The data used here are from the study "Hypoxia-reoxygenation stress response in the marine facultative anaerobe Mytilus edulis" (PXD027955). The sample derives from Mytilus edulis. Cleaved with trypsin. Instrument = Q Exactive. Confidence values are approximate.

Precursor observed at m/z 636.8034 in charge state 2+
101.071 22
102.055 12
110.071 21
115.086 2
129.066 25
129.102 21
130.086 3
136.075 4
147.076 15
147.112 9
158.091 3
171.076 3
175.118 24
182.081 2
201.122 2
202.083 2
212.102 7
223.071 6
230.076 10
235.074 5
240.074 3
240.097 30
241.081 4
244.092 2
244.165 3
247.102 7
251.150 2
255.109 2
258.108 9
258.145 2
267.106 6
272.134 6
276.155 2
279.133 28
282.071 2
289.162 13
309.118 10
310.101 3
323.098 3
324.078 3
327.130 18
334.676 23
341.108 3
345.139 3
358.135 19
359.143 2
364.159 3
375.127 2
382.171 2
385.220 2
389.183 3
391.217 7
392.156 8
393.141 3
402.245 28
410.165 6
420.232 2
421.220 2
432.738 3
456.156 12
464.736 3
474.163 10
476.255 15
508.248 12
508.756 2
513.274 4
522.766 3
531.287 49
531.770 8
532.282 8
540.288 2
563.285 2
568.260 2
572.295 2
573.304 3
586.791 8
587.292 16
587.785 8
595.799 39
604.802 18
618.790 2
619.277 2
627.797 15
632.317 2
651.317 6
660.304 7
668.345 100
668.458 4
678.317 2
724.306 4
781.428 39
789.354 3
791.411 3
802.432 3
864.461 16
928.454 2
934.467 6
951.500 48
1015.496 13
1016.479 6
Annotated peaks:
* 175.118 = y1 +R
* 289.162 = y2 +N
* 402.245 = y3 +L
* 531.287 = y4 +E
* 668.345 = y5 +H
* 334.676 = y5 2+
* 781.428 = y6 +I
* 391.217 = y6 2+
* 464.736 = y7 2+ +M[Oxidation]
* 1015.496 = y8 +S
* 508.248 = y8 2+
* 258.108 = b2 +EQ
* 345.139 = b3 +S
* 158.091 = y1-NH3
* 272.134 = y2-NH3
* 385.220 = y3-NH3
* 513.274 = y4-H2O
* 651.317 = y5-NH3
* 864.461 = y7-CH4SO
* 432.738 = y7-CH4SO 2+
* 951.500 = y8-CH4SO
* 476.255 = y8-CH4SO 2+
* 240.097 = b2-H2O
* 241.081 = b2-NH3
* 327.130 = b3-H2O
* 474.163 = b4-H2O
* 678.317 = b6-CH4SO
* 724.306 = b6-H2O
* 102.055 = a1
* 604.802 = precursor-CH4SO 2+
* 627.797 = precursor-H2O 2+
* 235.074 = internal SM[Oxidation]
* 251.150 = internal IH
* 267.106 = internal HE
* 101.071 = immonium Q
* 110.071 = immonium H
Putative IDs: {"EQSM[Oxidation]IHELNR": "99%"}
Modified residues: oxidation on M4
Calculated mass: 1271.5928 Da
Cleavages seen: 8 of 9
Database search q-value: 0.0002
Source protein: SEC61A (MEDL_19466, A0A8S3R770)
Position in protein: 406-415
Precursor neutral mass: 1271.592 Da